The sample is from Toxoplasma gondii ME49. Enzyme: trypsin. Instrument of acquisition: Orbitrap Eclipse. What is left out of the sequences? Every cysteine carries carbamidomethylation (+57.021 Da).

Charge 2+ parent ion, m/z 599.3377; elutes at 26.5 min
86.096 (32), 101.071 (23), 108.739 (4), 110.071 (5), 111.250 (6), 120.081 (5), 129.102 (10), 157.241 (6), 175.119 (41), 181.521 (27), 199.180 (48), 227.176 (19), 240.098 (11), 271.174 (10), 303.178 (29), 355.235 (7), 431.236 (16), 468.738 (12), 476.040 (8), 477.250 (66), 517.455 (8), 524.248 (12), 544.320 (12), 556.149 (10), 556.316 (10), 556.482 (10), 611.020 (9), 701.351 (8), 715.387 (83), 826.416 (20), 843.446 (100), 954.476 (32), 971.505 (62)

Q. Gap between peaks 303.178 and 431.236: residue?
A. gap=128.058; residue=glutamine (Q); residue mass=128.059

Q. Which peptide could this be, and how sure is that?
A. LLQQGNLQGAR
ID confidence: 0.99
Other possibilities: none in contention

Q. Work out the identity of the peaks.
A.
86.10	imm L/I
101.07	imm Q
175.12	y_1
199.18	a_2
227.18	b_2
303.18	y_3
355.24	b_3
431.24	y_4
544.32	y_5
715.39	y_7
826.42	y_8-17
843.45	y_8
954.48	y_9-17
971.51	y_9

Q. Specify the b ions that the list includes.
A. b2 and b3.